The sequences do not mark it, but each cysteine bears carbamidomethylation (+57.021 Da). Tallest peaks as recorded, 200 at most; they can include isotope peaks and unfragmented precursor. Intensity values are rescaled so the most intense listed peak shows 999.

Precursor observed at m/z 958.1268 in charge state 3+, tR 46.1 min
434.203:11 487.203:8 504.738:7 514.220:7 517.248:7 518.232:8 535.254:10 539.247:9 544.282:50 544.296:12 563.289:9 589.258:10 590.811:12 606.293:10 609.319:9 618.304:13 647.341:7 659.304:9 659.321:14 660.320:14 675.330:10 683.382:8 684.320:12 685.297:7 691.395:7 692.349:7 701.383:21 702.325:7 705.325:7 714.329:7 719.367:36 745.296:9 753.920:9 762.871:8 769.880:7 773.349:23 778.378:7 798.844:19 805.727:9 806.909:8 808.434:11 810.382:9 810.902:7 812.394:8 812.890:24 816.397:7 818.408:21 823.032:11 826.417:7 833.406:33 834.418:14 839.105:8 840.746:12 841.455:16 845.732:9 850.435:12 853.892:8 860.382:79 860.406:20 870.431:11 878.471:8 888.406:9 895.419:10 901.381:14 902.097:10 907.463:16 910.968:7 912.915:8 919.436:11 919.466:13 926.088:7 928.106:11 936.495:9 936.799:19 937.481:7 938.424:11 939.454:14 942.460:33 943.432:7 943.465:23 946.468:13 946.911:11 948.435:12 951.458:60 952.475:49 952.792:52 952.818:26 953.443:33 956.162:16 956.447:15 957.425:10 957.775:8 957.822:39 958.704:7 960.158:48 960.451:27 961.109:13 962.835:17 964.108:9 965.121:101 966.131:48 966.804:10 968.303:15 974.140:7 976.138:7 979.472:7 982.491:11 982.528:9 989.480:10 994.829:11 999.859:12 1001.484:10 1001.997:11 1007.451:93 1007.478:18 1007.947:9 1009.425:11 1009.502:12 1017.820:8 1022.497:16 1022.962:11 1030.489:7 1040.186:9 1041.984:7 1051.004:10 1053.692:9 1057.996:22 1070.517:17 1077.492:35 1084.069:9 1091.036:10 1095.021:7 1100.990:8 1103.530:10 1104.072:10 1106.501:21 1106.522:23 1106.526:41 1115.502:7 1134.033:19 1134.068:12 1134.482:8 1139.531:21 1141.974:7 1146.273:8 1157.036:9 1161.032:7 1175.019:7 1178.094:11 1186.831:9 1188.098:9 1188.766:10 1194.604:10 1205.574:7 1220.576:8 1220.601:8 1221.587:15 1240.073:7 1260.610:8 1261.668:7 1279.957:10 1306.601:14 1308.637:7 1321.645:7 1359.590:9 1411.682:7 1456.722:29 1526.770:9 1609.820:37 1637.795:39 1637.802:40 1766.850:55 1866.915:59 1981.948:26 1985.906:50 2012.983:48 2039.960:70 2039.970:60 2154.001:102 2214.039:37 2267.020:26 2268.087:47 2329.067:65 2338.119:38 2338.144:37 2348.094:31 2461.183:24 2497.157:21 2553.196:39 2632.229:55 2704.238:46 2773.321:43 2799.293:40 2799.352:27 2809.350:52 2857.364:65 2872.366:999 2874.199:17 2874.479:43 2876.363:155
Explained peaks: y5 (544.282), y6 +D (659.321), y7 +N (773.349), y8 +S (860.382), y9 +F (1007.451), y10 +V (1106.522), y14^2 (812.394), y17 +PFN (1981.948), y19 +N[Deamidated]G (2154.001), y19^2 (1077.492), y20^2 +I (1134.033), y21 +A (2338.119), y23 +NT (2553.196), y25 +GY (2773.321), b4 (434.203), b5 +T (535.254), b6 +A (606.293), b7 +I (719.367), b14^2 (762.871), b15 +I (1637.802), b16 +E (1766.850), b18 +VF (2012.983), b20 +SN (2214.039), b21 +D (2329.067), b23 +PA (2497.157), y15-H2O^2 (860.406), y16-H2O (1866.915), y21-NH3^2 (1161.032), b5-H2O (517.248), b5-NH3 (518.232), b6-NH3 (589.258), b8-H2O (816.397), b15-H2O^2 (810.382), b15-NH3^2 (810.902), b19-NH3^2 (1041.984), b23-H2O^2 (1240.073), p (2872.366)
ID: VGYNTAIN[Deamidated]GPFNKM[Oxidation]IEVFSNDPANSR
ID confidence: about even
Also possible: VGYNTAINGPFN[Deamidated]KM[Oxidation]IEVFSNDPANSR, about even
The fragments leave the site open.
Precursor neutral mass: 2871.359 Da

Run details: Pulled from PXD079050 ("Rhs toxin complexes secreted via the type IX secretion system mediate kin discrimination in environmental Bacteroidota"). Taxonomy: Chryseobacterium nematophagum. Experimental condition: material: culture supernatant (secreted proteins); genotype: wild type; time: overnight culture; extract: TCA precipitation. Cleaved with trypsin. Instrument | timsTOF HT.